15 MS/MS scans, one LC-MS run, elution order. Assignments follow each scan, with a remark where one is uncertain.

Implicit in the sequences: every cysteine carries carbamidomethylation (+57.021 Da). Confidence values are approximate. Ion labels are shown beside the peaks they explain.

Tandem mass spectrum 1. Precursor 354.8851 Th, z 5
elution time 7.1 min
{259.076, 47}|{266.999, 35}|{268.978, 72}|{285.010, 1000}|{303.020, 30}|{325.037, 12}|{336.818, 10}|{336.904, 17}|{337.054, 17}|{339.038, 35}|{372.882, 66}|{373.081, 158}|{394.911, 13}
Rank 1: unknown
Precursor neutral mass: 1769.389 Da

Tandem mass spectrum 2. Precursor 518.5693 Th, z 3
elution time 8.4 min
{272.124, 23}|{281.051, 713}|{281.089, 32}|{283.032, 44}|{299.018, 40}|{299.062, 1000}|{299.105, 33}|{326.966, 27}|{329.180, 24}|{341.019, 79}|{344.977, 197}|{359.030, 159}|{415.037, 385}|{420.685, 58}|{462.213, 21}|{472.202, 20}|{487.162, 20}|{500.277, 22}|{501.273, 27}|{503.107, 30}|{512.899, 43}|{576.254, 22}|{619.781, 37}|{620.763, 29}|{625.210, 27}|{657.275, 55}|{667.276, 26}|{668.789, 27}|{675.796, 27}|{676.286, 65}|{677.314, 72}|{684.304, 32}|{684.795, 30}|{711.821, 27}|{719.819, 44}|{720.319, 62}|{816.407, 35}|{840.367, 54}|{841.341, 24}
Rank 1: none found
Precursor neutral mass: 1552.686 Da

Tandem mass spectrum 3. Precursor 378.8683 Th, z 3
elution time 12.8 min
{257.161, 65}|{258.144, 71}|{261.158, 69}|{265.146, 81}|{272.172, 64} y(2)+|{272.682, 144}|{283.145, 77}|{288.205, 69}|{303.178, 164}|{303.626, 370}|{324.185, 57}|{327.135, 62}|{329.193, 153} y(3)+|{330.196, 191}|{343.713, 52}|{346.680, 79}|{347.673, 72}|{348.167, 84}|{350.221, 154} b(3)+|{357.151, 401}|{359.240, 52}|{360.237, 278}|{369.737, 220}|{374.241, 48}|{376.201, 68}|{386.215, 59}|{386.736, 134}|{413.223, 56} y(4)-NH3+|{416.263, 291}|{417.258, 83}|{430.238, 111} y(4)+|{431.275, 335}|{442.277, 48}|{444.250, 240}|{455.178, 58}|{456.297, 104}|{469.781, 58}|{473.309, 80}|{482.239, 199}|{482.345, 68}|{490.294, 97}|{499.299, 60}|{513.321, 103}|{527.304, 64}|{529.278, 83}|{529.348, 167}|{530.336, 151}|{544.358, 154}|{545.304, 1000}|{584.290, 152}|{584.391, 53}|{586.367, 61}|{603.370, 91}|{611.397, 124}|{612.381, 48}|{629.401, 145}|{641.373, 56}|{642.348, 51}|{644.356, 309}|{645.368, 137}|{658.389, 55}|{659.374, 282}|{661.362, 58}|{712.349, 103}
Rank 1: VHIPEETGPR (toss-up)
Precursor neutral mass: 1133.583 Da

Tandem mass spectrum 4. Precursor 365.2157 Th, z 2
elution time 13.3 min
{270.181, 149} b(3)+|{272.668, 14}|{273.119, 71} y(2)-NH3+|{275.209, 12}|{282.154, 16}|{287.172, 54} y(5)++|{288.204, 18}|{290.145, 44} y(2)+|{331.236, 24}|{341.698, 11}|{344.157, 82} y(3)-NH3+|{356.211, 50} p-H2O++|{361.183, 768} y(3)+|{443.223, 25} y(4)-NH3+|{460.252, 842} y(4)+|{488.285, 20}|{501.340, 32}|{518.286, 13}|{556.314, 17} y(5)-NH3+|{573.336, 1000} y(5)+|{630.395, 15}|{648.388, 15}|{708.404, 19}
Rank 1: GVLVADR (very likely)
Formula: C31H56N10O10 | Calculated mass: 728.4181 Da | Precursor error: -1.7 ppm | Bond coverage: 4 of 6 | Precursor neutral mass: 728.417 Da

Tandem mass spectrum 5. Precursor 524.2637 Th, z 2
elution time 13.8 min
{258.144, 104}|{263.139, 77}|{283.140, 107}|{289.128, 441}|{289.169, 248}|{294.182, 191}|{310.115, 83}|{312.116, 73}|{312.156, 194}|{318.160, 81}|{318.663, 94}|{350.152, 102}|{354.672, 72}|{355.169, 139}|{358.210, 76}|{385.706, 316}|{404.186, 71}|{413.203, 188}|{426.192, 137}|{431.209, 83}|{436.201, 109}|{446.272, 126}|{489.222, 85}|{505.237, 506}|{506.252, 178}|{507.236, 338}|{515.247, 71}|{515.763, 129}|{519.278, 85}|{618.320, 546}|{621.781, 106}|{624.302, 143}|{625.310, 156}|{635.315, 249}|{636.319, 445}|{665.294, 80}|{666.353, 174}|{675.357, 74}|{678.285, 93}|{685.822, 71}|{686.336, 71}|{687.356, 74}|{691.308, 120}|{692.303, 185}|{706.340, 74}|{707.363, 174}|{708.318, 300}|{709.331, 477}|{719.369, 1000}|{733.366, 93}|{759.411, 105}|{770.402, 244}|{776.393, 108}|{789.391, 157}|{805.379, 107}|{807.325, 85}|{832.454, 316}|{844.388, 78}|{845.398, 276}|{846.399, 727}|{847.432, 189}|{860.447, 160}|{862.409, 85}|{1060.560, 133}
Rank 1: no peptide assigned
Precursor neutral mass: 1046.513 Da

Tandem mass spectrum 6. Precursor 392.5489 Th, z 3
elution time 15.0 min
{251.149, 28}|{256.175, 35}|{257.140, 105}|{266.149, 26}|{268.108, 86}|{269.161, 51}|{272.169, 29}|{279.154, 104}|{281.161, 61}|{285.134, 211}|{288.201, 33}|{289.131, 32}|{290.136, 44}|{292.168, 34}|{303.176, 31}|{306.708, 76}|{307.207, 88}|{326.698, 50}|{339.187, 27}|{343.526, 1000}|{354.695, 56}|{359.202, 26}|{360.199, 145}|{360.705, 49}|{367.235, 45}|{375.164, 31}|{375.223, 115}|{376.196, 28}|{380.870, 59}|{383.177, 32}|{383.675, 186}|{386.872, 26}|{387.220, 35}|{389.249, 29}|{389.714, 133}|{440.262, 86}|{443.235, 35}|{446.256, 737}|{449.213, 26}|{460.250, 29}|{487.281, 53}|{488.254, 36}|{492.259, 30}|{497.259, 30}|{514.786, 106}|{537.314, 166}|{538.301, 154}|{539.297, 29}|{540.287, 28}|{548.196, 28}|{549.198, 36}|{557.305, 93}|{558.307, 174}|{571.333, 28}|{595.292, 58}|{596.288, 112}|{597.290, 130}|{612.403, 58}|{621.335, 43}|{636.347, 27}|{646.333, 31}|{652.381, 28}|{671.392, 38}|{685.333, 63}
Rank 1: no confident match
Precursor neutral mass: 1174.625 Da

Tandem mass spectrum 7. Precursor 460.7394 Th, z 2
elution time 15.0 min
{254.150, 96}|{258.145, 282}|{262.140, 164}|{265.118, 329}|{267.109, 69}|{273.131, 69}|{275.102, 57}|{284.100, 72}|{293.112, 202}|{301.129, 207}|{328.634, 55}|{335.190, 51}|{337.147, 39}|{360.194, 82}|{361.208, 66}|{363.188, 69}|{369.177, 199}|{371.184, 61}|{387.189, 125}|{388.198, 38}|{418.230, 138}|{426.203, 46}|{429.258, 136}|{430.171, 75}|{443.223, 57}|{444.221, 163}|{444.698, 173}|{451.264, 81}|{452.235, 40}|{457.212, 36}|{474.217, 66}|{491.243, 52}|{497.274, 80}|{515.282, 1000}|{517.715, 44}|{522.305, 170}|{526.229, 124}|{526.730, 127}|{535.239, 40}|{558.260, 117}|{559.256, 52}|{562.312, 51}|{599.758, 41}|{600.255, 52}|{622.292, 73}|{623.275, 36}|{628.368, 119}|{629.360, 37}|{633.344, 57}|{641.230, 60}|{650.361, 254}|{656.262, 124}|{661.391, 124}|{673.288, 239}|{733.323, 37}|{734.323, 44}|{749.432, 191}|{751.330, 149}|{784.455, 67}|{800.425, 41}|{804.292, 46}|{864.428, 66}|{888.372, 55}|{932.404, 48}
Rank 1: unassigned
Precursor neutral mass: 919.464 Da
Seems to contain ions of: TREGNDLYHEMQDTK, 4+, precursor 459.96. Ions: y(3)+ 363.188; b(4)+ 444.221; y(4)+ 491.243; b(5)+ 558.260; b(6)+ 673.288; y(6)+ 751.330

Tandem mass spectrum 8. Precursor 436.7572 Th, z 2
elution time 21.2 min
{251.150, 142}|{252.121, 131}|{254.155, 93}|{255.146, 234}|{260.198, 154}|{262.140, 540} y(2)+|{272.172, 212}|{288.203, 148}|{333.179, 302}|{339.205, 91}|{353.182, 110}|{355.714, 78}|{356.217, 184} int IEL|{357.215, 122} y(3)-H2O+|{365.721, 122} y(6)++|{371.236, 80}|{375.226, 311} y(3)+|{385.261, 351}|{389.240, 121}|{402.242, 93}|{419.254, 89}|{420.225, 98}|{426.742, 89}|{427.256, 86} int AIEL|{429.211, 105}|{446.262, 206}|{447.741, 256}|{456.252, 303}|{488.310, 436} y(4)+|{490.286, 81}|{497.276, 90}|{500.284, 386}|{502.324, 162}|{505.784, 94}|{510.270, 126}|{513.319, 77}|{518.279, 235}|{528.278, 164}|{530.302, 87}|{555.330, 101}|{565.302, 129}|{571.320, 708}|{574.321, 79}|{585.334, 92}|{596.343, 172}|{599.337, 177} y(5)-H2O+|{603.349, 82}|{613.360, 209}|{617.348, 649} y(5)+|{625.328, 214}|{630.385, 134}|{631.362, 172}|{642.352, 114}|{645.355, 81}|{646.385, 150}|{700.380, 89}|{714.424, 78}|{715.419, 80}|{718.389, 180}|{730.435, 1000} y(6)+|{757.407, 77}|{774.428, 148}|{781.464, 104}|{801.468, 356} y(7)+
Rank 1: AAIELLDK (toss-up); or AALELLDK (toss-up)
These differ only by I and L, which have the same mass.
Precursor neutral mass: 871.500 Da

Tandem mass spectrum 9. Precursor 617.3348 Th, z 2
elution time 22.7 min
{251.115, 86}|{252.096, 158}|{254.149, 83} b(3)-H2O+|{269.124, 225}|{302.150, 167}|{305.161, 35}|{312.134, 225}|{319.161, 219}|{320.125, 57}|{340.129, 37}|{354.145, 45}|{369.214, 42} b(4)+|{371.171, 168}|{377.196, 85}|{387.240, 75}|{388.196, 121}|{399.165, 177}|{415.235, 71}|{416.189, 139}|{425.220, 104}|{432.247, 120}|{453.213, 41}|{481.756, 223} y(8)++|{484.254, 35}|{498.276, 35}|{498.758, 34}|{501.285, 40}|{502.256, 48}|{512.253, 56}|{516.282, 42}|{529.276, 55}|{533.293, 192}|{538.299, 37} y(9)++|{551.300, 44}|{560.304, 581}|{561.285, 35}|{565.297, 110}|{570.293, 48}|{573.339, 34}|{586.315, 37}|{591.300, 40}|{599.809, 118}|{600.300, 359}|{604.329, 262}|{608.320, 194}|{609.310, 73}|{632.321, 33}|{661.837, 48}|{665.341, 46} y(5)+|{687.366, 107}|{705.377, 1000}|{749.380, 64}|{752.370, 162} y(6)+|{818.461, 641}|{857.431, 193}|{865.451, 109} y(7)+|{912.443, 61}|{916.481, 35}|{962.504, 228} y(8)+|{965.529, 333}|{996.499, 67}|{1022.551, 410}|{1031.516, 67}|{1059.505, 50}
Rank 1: ASLPLSFSQQR (likely)
Precursor neutral mass: 1232.655 Da
Probable second peptide in the scan: NPGFITATIDGK, 2+, precursor 617.33. Ions: b(3)+ 269.124; y(3)+ 319.161; y(4)+ 432.247; b(5)+ 529.276; y(5)+ 533.293; y(6)+ 604.329; y(7)+ 705.377; y(8)+ 818.461; y(9)+ 965.529; y(10)+ 1022.551

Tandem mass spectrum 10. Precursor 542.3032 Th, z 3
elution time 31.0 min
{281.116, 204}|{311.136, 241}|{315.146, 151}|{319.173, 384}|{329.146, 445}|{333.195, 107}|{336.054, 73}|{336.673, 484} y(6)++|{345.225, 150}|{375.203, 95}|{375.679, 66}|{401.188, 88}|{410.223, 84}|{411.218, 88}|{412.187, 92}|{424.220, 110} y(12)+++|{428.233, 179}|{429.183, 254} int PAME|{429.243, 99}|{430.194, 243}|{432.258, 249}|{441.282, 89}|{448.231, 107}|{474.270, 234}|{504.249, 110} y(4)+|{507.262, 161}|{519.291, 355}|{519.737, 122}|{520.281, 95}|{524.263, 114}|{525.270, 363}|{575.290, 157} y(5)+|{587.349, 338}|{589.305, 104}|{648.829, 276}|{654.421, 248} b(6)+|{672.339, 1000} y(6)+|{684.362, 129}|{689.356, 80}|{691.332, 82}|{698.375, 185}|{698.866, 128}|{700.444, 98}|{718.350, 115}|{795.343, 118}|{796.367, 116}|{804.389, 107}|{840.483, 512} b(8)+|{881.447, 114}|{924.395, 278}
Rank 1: KILDALEGLPAMEPK (very likely)
Formula: C73H125N17O22S | Calculated mass: 1623.8906 Da | Precursor error: -1.7 ppm | Bond coverage: 6 of 14 | Protein match: ATP-dependent zinc metalloprotease FtsH (ftsH, Q1D491) | Species: Myxococcus xanthus | Precursor neutral mass: 1623.888 Da

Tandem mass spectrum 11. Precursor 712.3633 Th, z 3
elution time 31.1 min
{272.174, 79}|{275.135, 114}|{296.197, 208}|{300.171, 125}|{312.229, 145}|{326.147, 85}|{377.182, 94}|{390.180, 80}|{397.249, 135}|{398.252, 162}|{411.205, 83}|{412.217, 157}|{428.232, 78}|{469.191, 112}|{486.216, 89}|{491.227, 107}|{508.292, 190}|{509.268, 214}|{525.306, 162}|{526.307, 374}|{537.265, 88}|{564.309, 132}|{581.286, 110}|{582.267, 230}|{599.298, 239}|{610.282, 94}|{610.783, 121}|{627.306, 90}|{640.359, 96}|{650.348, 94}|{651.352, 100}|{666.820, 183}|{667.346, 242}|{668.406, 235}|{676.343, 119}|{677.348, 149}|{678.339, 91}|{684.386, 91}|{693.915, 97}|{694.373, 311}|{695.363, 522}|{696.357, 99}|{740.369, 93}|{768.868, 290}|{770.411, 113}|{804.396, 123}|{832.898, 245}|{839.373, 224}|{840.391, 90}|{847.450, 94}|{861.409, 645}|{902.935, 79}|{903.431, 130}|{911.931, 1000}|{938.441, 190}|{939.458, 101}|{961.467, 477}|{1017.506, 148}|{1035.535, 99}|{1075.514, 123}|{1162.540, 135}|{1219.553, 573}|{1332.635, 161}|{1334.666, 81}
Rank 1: no confident match
Precursor neutral mass: 2134.068 Da

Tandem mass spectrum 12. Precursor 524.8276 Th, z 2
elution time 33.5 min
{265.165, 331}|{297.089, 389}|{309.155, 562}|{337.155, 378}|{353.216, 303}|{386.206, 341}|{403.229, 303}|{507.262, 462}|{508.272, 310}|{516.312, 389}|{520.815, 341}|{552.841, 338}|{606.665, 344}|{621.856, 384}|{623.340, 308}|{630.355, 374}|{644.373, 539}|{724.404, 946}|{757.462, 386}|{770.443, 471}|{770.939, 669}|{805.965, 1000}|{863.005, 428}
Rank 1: no peptide assigned
Precursor neutral mass: 1047.641 Da

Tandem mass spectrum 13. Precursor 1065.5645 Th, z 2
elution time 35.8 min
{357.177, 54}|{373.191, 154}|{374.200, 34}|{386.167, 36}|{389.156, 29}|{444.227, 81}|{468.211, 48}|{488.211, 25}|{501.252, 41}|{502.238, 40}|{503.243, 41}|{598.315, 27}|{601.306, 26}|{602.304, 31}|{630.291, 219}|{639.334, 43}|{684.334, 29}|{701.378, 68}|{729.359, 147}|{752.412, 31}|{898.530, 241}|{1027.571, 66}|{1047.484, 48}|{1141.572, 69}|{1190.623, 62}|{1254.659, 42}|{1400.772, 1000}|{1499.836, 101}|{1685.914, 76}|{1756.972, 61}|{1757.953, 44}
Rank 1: unassigned
Precursor neutral mass: 2129.114 Da

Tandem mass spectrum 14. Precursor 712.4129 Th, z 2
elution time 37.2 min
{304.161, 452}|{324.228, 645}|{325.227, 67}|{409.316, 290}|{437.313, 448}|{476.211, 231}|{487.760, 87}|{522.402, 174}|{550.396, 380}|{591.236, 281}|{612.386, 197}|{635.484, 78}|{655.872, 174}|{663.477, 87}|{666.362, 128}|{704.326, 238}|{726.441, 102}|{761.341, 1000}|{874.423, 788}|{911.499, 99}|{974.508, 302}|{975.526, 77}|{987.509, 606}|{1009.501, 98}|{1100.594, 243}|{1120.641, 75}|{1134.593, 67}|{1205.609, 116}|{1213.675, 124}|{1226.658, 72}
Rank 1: not identified
Precursor neutral mass: 1422.811 Da

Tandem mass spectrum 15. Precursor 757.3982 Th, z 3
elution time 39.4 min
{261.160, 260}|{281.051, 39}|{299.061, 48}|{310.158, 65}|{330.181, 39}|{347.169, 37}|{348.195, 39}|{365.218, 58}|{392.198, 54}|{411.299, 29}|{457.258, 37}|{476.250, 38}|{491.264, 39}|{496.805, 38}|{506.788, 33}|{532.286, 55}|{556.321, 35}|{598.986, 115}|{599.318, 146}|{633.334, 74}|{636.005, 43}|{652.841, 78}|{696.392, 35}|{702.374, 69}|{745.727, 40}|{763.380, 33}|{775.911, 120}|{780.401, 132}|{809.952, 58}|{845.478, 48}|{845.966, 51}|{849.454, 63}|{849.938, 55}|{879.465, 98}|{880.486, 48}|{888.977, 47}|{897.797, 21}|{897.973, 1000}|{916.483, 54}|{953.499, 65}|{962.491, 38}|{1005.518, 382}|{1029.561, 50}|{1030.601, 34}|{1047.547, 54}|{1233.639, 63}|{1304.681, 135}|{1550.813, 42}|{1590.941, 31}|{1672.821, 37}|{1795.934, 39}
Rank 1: no reliable match
Precursor neutral mass: 2269.173 Da

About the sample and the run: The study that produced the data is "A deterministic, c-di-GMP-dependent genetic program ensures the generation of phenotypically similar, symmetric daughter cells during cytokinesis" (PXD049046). Sample species: Myxococcus xanthus. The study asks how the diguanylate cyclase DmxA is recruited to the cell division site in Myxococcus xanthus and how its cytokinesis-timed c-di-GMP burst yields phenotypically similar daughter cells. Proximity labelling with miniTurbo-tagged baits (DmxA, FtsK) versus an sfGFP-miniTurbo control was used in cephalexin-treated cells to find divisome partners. Experimental condition: material: cells; treatment: biotin 100 µM and cephalexin 35 µg/ml; time: 4 h; medium: 1% CTT liquid medium; extract: streptavidin enrichment of biotinylated proteins, on-bead tryptic digest. Proteins were proteolysed with trypsin. Instrument = Orbitrap Exploris 480; fragmentation = HCD.